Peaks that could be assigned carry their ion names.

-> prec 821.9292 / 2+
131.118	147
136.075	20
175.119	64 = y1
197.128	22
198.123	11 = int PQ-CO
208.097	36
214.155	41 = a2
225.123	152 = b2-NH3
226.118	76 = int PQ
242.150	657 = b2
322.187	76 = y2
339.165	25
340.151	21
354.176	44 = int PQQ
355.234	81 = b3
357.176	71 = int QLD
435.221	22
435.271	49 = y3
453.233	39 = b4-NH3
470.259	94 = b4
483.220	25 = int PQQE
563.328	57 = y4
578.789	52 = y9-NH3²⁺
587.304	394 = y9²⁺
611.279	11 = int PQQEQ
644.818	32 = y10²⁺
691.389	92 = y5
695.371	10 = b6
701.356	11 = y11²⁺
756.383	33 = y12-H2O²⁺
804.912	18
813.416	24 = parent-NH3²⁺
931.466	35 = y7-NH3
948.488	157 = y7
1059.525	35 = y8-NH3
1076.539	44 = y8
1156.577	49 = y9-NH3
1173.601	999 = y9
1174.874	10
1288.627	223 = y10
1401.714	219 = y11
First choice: LQLDPQQEQQLFR, probability 0.99
Formula: C72H115N21O23 | Precursor error: -2.2 ppm | Share of listed intensity explained: 92% | Backbone bonds with an ion: 10 of 12 | Stretches of unproven order: L1-Q2, Q7-E8

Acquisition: The sample was obtained from Homo sapiens. Fragmentation was done with HCD.